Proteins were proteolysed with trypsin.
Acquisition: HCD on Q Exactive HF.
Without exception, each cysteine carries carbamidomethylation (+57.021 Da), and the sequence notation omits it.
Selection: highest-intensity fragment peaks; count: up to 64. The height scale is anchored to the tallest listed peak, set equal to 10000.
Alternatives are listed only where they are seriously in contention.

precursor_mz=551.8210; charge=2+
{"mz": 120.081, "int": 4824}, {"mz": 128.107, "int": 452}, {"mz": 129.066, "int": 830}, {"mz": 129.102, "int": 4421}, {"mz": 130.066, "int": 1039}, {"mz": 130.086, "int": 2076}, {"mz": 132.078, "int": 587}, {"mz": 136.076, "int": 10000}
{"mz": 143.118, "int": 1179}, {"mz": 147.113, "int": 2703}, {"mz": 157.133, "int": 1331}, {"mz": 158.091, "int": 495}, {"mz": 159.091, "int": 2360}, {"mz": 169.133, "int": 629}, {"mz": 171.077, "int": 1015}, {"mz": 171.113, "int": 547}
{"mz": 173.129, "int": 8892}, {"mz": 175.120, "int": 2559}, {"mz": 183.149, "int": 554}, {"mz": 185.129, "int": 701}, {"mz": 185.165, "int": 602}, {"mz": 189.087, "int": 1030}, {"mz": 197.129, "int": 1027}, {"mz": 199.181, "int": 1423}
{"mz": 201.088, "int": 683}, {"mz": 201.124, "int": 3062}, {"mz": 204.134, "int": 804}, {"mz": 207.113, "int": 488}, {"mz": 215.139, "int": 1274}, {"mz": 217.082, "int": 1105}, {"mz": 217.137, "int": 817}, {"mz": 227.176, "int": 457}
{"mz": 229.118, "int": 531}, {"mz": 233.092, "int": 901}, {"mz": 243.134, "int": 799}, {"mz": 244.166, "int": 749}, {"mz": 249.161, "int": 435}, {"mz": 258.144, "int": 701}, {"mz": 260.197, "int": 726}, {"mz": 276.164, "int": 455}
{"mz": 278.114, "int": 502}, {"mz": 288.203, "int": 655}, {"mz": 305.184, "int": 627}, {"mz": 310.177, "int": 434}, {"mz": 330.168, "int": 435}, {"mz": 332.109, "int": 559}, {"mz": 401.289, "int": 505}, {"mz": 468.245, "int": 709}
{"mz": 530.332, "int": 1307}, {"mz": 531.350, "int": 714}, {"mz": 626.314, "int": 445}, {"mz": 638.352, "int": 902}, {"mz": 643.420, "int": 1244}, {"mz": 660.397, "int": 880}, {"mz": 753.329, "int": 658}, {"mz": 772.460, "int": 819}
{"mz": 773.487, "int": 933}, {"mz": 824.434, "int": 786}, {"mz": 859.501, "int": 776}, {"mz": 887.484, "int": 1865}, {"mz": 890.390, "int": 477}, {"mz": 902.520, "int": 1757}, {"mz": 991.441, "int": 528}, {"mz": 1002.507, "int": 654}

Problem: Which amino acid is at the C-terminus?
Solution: That is lysine (K).

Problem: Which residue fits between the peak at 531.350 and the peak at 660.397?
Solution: Difference 129.047, in line with glutamate (E) (residue mass 129.043).

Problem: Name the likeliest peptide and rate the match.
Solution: TVEIEGITLK - very strong

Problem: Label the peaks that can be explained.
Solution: 147.113: y1, 260.197: y2, 531.350: y5, 660.397: y6, 902.520: y8, 201.124: b2, 330.168: b3, 129.102: y1-H2O, 130.086: y1-NH3, 173.129: a2

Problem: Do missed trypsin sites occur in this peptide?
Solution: The peptide contains none.

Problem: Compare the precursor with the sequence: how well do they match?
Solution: Theory gives m/z 551.8213; the error is then -0.6 ppm.

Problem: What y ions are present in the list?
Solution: y1, y2, y5, y6 and y8.

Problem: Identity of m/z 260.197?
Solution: Ion y2 is the peak at m/z 260.197: the last 2 residues (LK), charge 1+.